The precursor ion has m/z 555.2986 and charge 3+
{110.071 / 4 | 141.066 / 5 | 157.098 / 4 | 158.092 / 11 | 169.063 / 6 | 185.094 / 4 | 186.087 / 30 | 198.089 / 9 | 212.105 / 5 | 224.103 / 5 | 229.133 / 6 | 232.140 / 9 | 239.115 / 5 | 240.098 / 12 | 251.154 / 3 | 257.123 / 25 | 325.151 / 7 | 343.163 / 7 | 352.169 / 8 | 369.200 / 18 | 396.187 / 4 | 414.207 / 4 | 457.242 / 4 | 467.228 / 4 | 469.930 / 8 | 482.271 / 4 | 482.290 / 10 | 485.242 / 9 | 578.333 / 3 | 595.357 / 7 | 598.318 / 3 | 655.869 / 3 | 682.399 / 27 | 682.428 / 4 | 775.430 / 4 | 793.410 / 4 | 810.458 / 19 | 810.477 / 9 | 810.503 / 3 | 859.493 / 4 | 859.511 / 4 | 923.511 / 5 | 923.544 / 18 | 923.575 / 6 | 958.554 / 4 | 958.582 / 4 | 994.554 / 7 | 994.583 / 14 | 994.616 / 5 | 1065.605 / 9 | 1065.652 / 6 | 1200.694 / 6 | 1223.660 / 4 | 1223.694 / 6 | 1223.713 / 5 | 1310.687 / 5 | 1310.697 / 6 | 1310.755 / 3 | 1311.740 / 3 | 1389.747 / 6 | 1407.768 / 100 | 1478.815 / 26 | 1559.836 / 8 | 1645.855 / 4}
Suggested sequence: NAAPSGTAALQSLLHGR
How sure: near certain
Modifications: none | Elemental formula: C70H118N24O23 | Theoretical neutral mass: 1662.8802 Da | Intensity explained: 71% | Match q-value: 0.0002 | Observed mass: 1662.874 Da
Peak identities:
1407.77 → y14
186.09 → b2
682.40 → y6
1478.82 → y15
257.12 → b3
810.46 → y7
923.54 → y8
369.20 → y3
994.58 → y9
240.10 → b3-NH3
158.09 → a2
482.29 → y4
232.14 → y2
1065.61 → y10
469.93 → y14+++
352.17 → y3-NH3
343.16 → int PSGT
595.36 → y5
229.13 → a3
1223.69 → y12
169.06 → b2-NH3
1310.70 → y13
1389.75 → y14-H2O
239.12 → b3-H2O
157.10 → int PS-CO
775.43 → y16++
110.07 → immonium H
185.09 → int PS
578.33 → y5-NH3
655.87 → y13++

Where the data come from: Sample conditions: organism: Mycobacterium bovis BCG; medium: Sauton medium; extract: SDS-PAGE gel band, in-gel trypsin digest. The protease here was trypsin. What were the spectra measured on? TripleTOF 5600.